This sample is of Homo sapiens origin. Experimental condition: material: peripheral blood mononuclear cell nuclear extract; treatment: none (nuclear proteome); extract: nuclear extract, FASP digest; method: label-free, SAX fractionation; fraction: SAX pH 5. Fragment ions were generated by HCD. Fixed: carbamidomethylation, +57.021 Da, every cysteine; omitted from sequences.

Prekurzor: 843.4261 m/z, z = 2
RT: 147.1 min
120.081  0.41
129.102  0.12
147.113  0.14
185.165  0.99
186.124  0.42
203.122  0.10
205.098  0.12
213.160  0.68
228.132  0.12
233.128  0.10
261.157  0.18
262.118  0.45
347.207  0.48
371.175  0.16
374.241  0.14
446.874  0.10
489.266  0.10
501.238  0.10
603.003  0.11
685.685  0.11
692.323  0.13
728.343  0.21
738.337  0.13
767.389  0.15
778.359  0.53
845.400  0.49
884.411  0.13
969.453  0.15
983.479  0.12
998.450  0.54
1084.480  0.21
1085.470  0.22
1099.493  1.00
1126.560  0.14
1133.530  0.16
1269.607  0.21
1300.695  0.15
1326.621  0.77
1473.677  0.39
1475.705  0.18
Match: VIFGGLTGYSSDDINK
Posterior probability: 99%
Modified residues: none
Calculated mass: 1684.8308 Da
Precursor mass error: +4.0 ppm
Share of listed intensity explained: 63%
Source protein: Dolichyl-diphosphooligosaccharide--protein glycosyltransferase subunit STT3A (STT3A, P46977)
Location: 580-595
Species: Homo sapiens
Precursor neutral mass: 1684.838 Da
Stretches of unproven order: V1-I2, G5-L6, G8-Y9, S10-D12
Annotated peaks: {"147.113": "y1+ +K", "261.157": "y2+ +N", "374.241": "y3+ +I", "489.266": "y4+ +D", "778.359": "y7+ +SSD", "998.450": "y9+ +GY", "1099.493": "y10+ +T", "1269.607": "y12+ +GL", "1326.621": "y13+ +G", "1473.677": "y14+ +F", "213.160": "b2+ +VI", "129.102": "y1-H2O+", "728.343": "y14-H2O++", "185.165": "a2+", "205.098": "int. FG", "262.118": "int. FGG", "120.081": "Imm-F"}